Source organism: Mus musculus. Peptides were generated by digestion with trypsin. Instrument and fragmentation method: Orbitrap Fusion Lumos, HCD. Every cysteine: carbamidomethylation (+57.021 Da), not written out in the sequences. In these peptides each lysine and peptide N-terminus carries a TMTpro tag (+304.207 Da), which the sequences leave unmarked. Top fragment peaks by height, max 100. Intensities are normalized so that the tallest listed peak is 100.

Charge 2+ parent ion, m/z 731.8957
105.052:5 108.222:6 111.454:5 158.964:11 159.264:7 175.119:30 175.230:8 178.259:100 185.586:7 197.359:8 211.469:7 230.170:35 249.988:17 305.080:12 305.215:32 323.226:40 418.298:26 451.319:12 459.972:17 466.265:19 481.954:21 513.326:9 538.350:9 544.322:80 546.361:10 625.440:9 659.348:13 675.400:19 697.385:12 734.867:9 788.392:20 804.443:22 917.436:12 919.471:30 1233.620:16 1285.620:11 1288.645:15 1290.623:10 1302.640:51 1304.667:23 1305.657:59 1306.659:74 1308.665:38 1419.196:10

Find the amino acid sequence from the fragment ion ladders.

A neutral mass of 1461.777 Da follows from the precursor at m/z 731.8957 with charge 2+.

The y-ion series, read from the C-terminus, with a start of 19.018 (water plus a proton):
y1 175.119: +156.101 = R
y? 544.322: +369.203 = an unresolved gap
y? 659.348: +115.026 = D
y? 788.392: +129.044 = E
y? 917.436: +129.044 = E
Between the last y ion and the whole peptide (MH+): 545.35 = a gap consistent with L/I + Q, after taking off the terminal +304.21

b ladder as read from the N-terminus, with a proton (1.007) as the base:
b1 418.298: +417.291 = L/I with the terminal +304.21
b2 546.361: +128.063 = Q
b3 675.400: +129.039 = E
b4 804.443: +129.043 = E
b5 919.471: +115.028 = D

Reading, N- to C-terminus: LQEED(369.203 Da)R (unresolved stretches are given as masses). Read L as L or I.

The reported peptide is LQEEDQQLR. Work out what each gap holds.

- QQL: calculated 369.201, observed 369.203
Its calculated mass is 1461.775 Da, and the precursor gives 1461.777.

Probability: 0.99
Peak assignments: {"175.119": "y1", "305.215": "tag ion", "418.298": "b1", "544.322": "y4", "546.361": "b2", "659.348": "y5", "675.400": "b3", "788.392": "y6", "804.443": "b4", "917.436": "y7", "919.471": "b5"}